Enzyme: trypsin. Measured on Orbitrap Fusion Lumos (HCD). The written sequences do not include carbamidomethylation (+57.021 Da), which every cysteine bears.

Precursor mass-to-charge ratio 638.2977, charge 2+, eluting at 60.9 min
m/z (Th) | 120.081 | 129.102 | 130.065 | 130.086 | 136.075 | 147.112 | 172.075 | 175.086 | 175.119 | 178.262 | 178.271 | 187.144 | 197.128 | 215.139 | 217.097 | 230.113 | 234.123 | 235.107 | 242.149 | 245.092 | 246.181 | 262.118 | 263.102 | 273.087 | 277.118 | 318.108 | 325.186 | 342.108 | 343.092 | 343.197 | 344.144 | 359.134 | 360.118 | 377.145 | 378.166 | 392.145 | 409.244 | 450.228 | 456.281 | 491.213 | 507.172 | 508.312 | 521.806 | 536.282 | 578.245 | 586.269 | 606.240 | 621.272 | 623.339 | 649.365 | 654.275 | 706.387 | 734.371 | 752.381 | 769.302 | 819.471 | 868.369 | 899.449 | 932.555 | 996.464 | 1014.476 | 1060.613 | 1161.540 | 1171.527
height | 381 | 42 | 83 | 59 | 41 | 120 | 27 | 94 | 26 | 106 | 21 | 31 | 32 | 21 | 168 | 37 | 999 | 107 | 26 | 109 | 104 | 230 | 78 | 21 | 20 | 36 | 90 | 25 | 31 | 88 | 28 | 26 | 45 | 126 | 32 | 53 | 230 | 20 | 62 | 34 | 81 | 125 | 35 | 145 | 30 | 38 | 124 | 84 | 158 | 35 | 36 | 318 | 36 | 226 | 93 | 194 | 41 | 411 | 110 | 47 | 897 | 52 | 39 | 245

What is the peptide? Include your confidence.
  NFDFEDVYVK | 0.99

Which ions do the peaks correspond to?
{"120.081": "immonium F", "129.102": "y1-H2O", "130.086": "y1-NH3", "136.075": "immonium Y", "147.112": "y1", "234.123": "a2", "235.107": "int. FD-CO", "245.092": "b2-NH3", "246.181": "y2", "262.118": "b2", "263.102": "int. FD", "277.118": "int. FE", "344.144": "int. EDV", "359.134": "b3-H2O", "360.118": "b3-NH3", "377.145": "b3", "378.166": "int. DVY", "392.145": "int. DFE", "409.244": "y3", "450.228": "y7^2+", "491.213": "int. FEDV", "507.172": "int. DFED", "508.312": "y4", "623.339": "y5", "734.371": "y6-H2O", "752.381": "y6", "899.449": "y7", "996.464": "y8-H2O", "1014.476": "y8", "1161.540": "y9"}